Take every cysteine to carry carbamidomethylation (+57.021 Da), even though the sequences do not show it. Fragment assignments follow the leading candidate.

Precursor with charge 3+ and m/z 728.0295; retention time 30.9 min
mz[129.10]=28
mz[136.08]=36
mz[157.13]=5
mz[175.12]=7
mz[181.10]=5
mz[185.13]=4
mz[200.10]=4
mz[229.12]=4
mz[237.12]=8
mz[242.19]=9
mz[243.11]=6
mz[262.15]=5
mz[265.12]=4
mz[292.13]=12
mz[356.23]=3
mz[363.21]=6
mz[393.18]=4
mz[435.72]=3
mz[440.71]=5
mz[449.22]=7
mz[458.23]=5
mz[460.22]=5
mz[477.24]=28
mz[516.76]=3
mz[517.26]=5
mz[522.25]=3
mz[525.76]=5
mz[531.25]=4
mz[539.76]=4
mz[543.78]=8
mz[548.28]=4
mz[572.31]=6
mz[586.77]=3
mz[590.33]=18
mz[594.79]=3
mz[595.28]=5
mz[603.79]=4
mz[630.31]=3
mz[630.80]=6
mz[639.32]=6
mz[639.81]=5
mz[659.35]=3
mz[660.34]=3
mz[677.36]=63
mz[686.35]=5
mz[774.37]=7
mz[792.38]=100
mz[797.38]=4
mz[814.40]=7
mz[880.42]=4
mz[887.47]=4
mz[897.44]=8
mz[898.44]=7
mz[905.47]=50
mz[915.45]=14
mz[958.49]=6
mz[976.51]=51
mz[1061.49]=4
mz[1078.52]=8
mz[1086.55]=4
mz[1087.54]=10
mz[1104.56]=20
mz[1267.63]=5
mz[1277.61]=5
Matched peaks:
- 175.12: y1+ +R
- 262.15: y2+ +S
- 477.24: y4+ +NT
- 590.33: y5+ +L
- 677.36: y6+ +S
- 792.38: y7+ +D
- 905.47: y8+ +L
- 976.51: y9+ +A
- 1104.56: y10+ +Q
- 1267.63: y11+ +Y
- 242.19: b2+ +LK
- 356.23: b3+ +N
- 572.31: b5+ +SE
- 686.35: b6+ +N
- 814.40: b7+ +Q
- 915.45: b8+ +T
- 458.23: b8++
- 1078.52: b9+ +Y
- 539.76: b9++
- 603.79: b10++ +Q
- 1277.61: b11+ +A
- 639.32: b11++
- 460.22: y4-NH3+
- 659.35: y6-H2O+
- 774.37: y7-H2O+
- 887.47: y8-H2O+
- 958.49: y9-H2O+
- 1086.55: y10-H2O+
- 1087.54: y10-NH3+
- 543.78: y10-H2O++
- 797.38: b7-NH3+
- 897.44: b8-H2O+
- 898.44: b8-NH3+
- 449.22: b8-H2O++
- 1061.49: b9-NH3+
- 594.79: b10-H2O++
- 595.28: b10-NH3++
- 630.31: b11-H2O++
- 630.80: b11-NH3++
- 157.13: int(AL-CO)
- 185.13: int(AL)
- 200.10: int(QA)
- 229.12: int(LD)
- 237.12: int(TY-CO)
- 243.11: int(NQ)
- 265.12: int(TY)
- 292.13: int(YQ)
- 393.18: int(QTY)
- 136.08: immonium Y
Sequence: LKNSENQTYQALDSLNTSR [high, 98%]
Mods: none
Formula: C90H148N28O35
Error: +0.2 ppm
Bond coverage: 15 of 18

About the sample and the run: Sample details: run type: standard. Acquired with HCD fragmentation. The peptides are synthetic standards.